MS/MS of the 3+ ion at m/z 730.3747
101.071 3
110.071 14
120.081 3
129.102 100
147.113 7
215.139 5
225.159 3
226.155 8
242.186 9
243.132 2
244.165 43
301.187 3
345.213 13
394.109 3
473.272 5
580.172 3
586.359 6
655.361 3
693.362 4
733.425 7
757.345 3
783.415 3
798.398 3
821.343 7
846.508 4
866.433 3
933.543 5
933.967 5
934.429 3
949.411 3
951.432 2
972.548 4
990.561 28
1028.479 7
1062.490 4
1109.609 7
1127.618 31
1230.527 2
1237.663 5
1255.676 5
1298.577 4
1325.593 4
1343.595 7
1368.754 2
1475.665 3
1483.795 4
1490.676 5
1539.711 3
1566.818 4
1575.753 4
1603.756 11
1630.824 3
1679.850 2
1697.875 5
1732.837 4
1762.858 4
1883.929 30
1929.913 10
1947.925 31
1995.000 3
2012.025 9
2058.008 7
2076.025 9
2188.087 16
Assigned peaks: 147.113 is y1 +K, 244.165 is y2 +P, 345.213 is y3 +T, 473.272 is y4 +Q, 586.359 is y5 +L, 733.425 is y6 +F, 846.508 is y7 +L, 933.543 is y8 +S, 990.561 is y9 +G, 1127.618 is y10 +H, 1255.676 is y11 +Q, 1368.754 is y12 +L, 1483.795 is y13 +D, 1630.824 is y14 +M[+15.9949], 1947.925 is y17 +GEM, 2076.025 is y18 +K, 242.186 is b2 +LK, 934.429 is b8, 1062.490 is b9 +Q, 1343.595 is b12 +HGS, 1603.756 is b14 +LF, 129.102 is y1-H2O, 226.155 is y2-H2O, 972.548 is y9-H2O, 1109.609 is y10-H2O, 1237.663 is y11-H2O, 1566.818 is y14-CH4SO, 1697.875 is y15-CH4SO, 1883.929 is y17-CH4SO, 1929.913 is y17-H2O, 2012.025 is y18-CH4SO, 2058.008 is y18-H2O, 225.159 is b2-NH3, 1325.593 is b12-H2O, 394.109 is int MM[+15.9949]D, 101.071 is imm(Q), 110.071 is imm(H), 120.081 is imm(F)
ID: LKGEMM[+15.9949]DLQHGSLFLQTPK - 0.80 or LKGEM[+15.9949]MDLQHGSLFLQTPK - 0.20
Too few site-determining ions to place the modification firmly.
Measured neutral mass: 2188.102 Da

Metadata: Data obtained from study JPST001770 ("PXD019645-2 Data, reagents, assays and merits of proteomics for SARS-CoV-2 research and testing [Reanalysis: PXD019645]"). The digest was prepared with trypsin. Data acquired on Orbitrap Fusion Lumos.